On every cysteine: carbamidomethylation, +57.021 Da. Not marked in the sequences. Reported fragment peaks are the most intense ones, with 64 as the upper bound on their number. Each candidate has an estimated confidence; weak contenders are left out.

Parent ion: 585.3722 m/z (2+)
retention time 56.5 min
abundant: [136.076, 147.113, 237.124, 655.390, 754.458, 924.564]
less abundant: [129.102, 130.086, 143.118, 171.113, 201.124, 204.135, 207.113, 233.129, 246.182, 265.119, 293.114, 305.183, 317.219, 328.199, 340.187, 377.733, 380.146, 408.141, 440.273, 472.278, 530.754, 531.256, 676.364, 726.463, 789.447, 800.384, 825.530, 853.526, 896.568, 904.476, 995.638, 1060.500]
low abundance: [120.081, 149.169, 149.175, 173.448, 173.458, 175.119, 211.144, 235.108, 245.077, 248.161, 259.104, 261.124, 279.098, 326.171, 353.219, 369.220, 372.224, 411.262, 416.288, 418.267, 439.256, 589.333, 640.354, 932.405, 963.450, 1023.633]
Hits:
  LRGTLNVVAVK	99%
Elemental formula: C52H96N16O14
Error: +0.6 ppm
Share of listed intensity explained: 41%
Backbone bonds with an ion: 5 of 10
From protein: Chaperonin GroEL (groEL, Q8R5X7)
Organism: Fusobacterium nucleatum
Observed mass: 1168.730 Da
Fragment matches:
129.102,y1-H2O
130.086,y1-NH3
147.113,y1
246.182,y2
317.219,y3
328.199,b6(2+)
369.220,b7-NH3(2+)
377.733,b7(2+)
416.288,y4
655.390,b6
726.463,a7
754.458,b7
825.530,a8
853.526,b8
896.568,a9
924.564,b9
995.638,a10
1023.633,b10
Probably mixed in: VAYEDIPYCAEHRK/3 at m/z 584.28, with b2 171.113, y3 440.273, y5 640.354, y6 800.384, y7 963.450, y8 1060.500

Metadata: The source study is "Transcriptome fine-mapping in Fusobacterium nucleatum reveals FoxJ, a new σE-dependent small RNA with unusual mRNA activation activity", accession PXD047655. The analysed material came from Fusobacterium nucleatum subsp. nucleatum ATCC 23726. Conditions of this sample: strain: ATCC 23726; material: cells; genome: NZ_CP028109.1. The proteins were cleaved with trypsin. Instrument = Orbitrap Fusion; fragmentation = HCD.